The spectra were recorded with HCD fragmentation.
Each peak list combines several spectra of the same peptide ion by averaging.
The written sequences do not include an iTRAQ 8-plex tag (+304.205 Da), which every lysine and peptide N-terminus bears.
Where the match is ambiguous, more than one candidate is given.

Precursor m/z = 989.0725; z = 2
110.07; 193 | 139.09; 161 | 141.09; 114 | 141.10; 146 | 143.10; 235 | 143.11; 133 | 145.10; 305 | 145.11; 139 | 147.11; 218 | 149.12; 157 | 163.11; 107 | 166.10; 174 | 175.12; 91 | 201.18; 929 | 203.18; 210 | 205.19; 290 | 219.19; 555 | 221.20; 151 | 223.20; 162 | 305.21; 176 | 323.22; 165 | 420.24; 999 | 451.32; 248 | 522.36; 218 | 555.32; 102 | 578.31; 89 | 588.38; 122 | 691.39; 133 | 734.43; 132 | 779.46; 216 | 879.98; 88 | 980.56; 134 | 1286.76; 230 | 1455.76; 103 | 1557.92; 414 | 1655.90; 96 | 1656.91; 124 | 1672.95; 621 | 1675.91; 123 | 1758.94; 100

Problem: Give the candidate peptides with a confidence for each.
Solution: N(+0.98)GTLPWLRPDAK
Match confidence: 0.99

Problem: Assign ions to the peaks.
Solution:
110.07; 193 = unknown | 139.09; 161 = unknown | 141.09; 114 = unknown | 141.10; 146 = unknown | 143.10; 235 = unknown | 143.11; 133 = unknown | 145.10; 305 = unknown | 145.11; 139 = unknown | 147.11; 218 = unknown | 149.12; 157 = unknown | 163.11; 107 = unknown | 166.10; 174 = unknown | 175.12; 91 = unknown | 201.18; 929 = unknown | 203.18; 210 = unknown | 205.19; 290 = unknown | 219.19; 555 = unknown | 221.20; 151 = unknown | 223.20; 162 = unknown | 305.21; 176 = tag ion | 323.22; 165 = unknown | 420.24; 999 = b1 | 451.32; 248 = y1 | 522.36; 218 = y2 | 555.32; 102 = unknown | 578.31; 89 = b3 | 588.38; 122 = unknown | 691.39; 133 = b4 | 734.43; 132 = y4 | 779.46; 216 = y11++ | 879.98; 88 = unknown | 980.56; 134 = precursor-NH3++ | 1286.76; 230 = y8 | 1455.76; 103 = unknown | 1557.92; 414 = y11 | 1655.90; 96 = unknown | 1656.91; 124 = unknown | 1672.95; 621 = unknown | 1675.91; 123 = unknown | 1758.94; 100 = unknown

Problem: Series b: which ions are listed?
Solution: b1, b3 and b4.